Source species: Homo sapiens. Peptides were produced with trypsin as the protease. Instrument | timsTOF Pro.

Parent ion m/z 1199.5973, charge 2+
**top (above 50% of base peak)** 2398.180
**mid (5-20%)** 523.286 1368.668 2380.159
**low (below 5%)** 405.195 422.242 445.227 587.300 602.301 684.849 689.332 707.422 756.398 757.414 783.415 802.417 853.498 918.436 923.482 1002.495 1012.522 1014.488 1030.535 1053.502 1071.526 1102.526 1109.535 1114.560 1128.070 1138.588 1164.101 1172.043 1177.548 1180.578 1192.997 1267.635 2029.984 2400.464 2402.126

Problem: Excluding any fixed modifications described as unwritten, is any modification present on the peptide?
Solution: Yes, record propionamide on C6.

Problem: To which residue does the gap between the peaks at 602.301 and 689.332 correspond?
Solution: Observed 87.031, residue mass 87.032, matched to serine (S).

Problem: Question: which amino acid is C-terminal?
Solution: K (lysine).

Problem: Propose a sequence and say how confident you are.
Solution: GSLLGC(pam)SIDITSAADSEAITFQK
Certainty: firm

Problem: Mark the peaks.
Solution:
| m/z | ion |
|---|---|
| 422.24 | y3 |
| 523.29 | y4 |
| 602.30 | b6 |
| 684.85 | y13 2+ |
| 689.33 | b7 |
| 707.42 | y6 |
| 802.42 | b8 |
| 923.48 | y8 |
| 1012.52 | b10-H2O |
| 1014.49 | y19 2+ |
| 1030.54 | b10 |
| 1109.54 | y10 |
| 1180.58 | y11 |
| 1267.64 | y12 |
| 1368.67 | y13 |
| 2398.18 | p |